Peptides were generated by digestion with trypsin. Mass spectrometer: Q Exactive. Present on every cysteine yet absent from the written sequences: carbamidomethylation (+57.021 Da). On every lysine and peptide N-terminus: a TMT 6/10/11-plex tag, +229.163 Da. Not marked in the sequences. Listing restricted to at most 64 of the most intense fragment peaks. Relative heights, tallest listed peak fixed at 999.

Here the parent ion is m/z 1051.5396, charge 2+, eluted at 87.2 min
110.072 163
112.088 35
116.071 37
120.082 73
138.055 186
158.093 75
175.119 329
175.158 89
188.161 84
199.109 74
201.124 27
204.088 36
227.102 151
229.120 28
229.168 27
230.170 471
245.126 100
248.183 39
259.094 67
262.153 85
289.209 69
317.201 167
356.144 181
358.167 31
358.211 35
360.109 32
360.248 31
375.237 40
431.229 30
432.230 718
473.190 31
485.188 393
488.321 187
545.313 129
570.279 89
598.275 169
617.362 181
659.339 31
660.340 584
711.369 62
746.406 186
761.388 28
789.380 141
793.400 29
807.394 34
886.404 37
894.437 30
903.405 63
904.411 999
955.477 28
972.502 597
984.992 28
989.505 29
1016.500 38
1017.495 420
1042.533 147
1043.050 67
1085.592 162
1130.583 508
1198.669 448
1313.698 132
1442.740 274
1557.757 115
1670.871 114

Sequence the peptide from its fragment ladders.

A neutral mass of 2101.065 Da follows from the precursor at m/z 1051.5396 with charge 2+.

For the y series, read from the C-terminus and start from water plus a proton (19.018):
y1 175.119: +156.101 = R
y2 262.153: +87.034 = S
y3 375.237: +113.084 = L/I
y4 488.321: +113.084 = L/I
y5 617.362: +129.041 = E
y6 746.406: +129.044 = E
y8 972.502: +226.096 = a gap that may be E + P (this step gives no order)
y9 1085.592: +113.090 = L/I
y10 1198.669: +113.077 = L/I
y11 1313.698: +115.029 = D
y12 1442.740: +129.042 = E
y13 1557.757: +115.017 = D
Last y -> MH+ (whole peptide): 544.31 = residues not identified by this step

b ladder (N-terminus first), start = proton (1.007):
b1 317.201: +316.194 = S with the terminal +229.16
b2 432.230: +115.029 = D
b3 545.313: +113.083 = L/I
b4 660.340: +115.027 = D
b5 789.380: +129.040 = E
b6 904.411: +115.031 = D
b7 1017.495: +113.084 = L/I
b8 1130.583: +113.088 = L/I

The steps fix SDLDEDLL{226.096}EELLSR, where a mass stands for residues that they leave open. Mass does not tell L from I, so L stands for either.

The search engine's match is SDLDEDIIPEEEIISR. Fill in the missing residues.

- PE: calculated 226.095, observed 226.096
Calculated mass 2101.063 Da; observed 2101.065 Da.

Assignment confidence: 99%
Ions assigned:
  175.12 y1
  262.15 y2
  375.24 y3
  488.32 y4
  617.36 y5
  746.41 y6
  972.50 y8
  1085.59 y9
  1198.67 y10
  1313.70 y11
  1442.74 y12
  1557.76 y13
  317.20 b1
  432.23 b2
  545.31 b3
  660.34 b4
  789.38 b5
  904.41 b6
  1017.50 b7
  1130.58 b8
  158.09 y1-NH3
  245.13 y2-NH3
  358.21 y3-NH3
  955.48 y8-NH3
  886.40 b6-H2O
  289.21 a1
  761.39 a5
  989.51 a7
  1042.53 precursor-H2O^2
  199.11 internal PE-CO
  201.12 internal IS
  227.10 internal PE
  229.12 internal DL
  259.09 internal EE
  356.14 internal PEE
  473.19 internal DLDE
  485.19 internal PEEE
  598.28 internal PEEEI
  112.09 Imm-R-NH3
  230.17 whole tag